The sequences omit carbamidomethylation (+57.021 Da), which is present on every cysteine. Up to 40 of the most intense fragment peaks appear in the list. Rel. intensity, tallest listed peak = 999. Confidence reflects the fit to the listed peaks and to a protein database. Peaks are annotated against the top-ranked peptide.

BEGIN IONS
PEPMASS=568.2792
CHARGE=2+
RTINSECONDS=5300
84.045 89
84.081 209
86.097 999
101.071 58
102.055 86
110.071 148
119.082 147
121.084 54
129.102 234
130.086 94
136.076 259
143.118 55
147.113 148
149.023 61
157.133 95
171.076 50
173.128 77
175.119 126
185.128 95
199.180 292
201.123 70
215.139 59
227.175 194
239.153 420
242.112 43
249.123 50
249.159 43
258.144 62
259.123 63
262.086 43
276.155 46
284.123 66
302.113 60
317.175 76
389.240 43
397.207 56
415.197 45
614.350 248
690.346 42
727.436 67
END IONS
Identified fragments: {"y(1)": 147.113, "y(2)": 276.155, "y(3)": 389.240, "y(5)": 690.346, "b(2)": 262.086, "y(1)-H2O": 129.102, "y(1)-NH3": 130.086, "y(2)-H2O": 258.144, "int LWD": 415.197, "Imm-E-H2O": 84.045, "Imm-K-NH3": 84.081, "Imm-L/I": 86.097, "Imm-E": 102.055}
Best hit: TCALWDIEK
Match probability: 90%
Alternative assignments: none in contention
Mods: only the fixed ones
Mass error: +5.2 ppm
Share of listed intensity explained: 41%
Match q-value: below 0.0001
Taxon: Schistosoma mansoni
Neutral mass: 1134.544 Da
Order taken from the database: T1-C2, A3-L4, W5-D6

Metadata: The sample was sourced from Schistosoma mansoni. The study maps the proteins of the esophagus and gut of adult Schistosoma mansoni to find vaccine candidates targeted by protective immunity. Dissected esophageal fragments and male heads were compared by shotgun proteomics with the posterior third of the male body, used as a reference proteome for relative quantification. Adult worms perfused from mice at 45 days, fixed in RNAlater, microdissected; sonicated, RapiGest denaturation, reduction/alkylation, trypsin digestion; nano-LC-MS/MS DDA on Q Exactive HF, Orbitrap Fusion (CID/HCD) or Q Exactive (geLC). Sample conditions: material: male head; time: adult, 45 days after mouse infection; sex: male. Cleavage enzyme: trypsin.